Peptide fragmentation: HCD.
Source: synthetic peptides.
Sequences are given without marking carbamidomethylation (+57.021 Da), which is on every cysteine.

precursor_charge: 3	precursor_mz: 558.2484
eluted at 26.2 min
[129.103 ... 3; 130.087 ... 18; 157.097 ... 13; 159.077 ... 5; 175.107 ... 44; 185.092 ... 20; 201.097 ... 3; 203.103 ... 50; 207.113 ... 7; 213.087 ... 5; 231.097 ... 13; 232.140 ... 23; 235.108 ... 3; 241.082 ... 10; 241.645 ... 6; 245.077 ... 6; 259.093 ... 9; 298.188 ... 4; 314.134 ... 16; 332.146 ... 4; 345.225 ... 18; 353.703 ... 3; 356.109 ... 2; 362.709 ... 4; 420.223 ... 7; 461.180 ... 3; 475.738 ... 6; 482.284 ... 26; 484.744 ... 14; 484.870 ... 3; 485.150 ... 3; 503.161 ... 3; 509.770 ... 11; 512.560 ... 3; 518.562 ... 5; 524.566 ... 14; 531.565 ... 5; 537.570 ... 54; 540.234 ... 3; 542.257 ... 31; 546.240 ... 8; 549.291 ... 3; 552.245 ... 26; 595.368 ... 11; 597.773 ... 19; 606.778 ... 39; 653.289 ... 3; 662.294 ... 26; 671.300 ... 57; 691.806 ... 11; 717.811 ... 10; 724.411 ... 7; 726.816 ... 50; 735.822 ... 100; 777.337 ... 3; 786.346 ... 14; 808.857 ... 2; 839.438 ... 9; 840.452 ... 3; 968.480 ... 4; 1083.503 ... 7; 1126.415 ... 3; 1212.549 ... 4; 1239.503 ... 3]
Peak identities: 232.14 y2 +GR, 345.23 y3 +I, 482.28 y4 +H, 241.65 y4^2+, 595.37 y5 +L, 298.19 y5^2+, 724.41 y6 +E, 362.71 y6^2+, 839.44 y7 +D, 420.22 y7^2+, 968.48 y8 +E, 484.74 y8^2+, 1083.50 y9 +D, 542.26 y9^2+, 1212.55 y10 +E, 606.78 y10^2+, 671.30 y11^2+ +E, 735.82 y12^2+ +E, 786.35 y13^2+ +T, 524.57 y13^3+, 203.10 b2 +TT, 332.15 b3 +E, 353.70 y6-H2O^2+, 475.74 y8-H2O^2+, 597.77 y10-H2O^2+, 662.29 y11-H2O^2+, 726.82 y12-H2O^2+, 777.34 y13-H2O^2+, 185.09 b2-H2O, 314.13 b3-H2O, 175.11 a2, 552.25 precursor-H2O^3+, 213.09 int(TE-H2O), 231.10 int(TE), 241.08 int(EE-H2O), 245.08 int(ED), 259.09 int(EE), 503.16 int(EEED)
Ranked matches: {"TTEEEDEDELHIGR": 0.99}
Modifications: none
Chemical formula: C67H105N19O31
Calculated monoisotopic mass: 1671.7224 Da
Precursor mass error: +0.6 ppm
Bond coverage: 12 of 13
Order not shown by the fragments: G13-R14